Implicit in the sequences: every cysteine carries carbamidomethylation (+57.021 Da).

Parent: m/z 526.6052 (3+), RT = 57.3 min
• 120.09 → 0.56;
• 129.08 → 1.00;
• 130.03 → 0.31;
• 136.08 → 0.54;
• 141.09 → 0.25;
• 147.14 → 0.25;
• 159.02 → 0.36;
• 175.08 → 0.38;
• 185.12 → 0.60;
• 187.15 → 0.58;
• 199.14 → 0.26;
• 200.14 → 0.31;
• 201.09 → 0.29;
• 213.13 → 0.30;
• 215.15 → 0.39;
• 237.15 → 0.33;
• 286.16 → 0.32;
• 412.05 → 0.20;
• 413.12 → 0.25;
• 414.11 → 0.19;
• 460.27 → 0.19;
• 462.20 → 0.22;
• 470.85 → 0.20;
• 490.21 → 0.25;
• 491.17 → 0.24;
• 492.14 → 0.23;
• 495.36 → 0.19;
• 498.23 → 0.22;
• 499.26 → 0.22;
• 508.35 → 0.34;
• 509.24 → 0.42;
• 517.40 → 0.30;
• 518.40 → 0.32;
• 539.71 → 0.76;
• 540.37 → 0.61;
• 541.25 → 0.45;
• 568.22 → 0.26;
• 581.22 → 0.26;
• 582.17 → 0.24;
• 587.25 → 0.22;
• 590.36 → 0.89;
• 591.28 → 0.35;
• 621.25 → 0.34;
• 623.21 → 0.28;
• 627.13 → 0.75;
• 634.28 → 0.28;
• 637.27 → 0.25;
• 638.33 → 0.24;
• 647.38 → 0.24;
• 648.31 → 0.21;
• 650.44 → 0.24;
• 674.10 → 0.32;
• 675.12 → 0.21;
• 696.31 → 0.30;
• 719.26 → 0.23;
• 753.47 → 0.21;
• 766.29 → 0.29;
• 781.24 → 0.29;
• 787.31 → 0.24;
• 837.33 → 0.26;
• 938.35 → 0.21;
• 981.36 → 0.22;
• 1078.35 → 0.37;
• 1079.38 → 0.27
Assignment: ADVITPSKEFWER
Est. probability: 0.99
PTMs: none | Theoretical neutral mass: 1576.7886 Da | Error: +3.3 ppm | Intensity explained: 28% | Protein's organism: Exaiptasia diaphana | Neutral mass: 1576.794 Da
Peak labels: 120.09 is immonium F; 159.02 is immonium W; 175.08 is y1; 187.15 is b2; 286.16 is b3; 462.20 is b9-H2O(2+); 490.21 is y3; 539.71 is y8(2+); 590.36 is y9(2+); 637.27 is y4; 696.31 is y11(2+); 766.29 is y5; 981.36 is y7; 1078.35 is y8; 1079.38 is y8+i

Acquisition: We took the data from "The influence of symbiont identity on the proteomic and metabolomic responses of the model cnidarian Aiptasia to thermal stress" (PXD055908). Sample: Exaiptasia diaphana. Conditions of this sample: material: host tissue fraction (symbionts removed). Proteins were proteolysed with trypsin. The instrument in this experiment was Orbitrap Fusion Lumos; ions were fragmented by HCD. The fragment scans are low resolution (about ±0.5 m/z).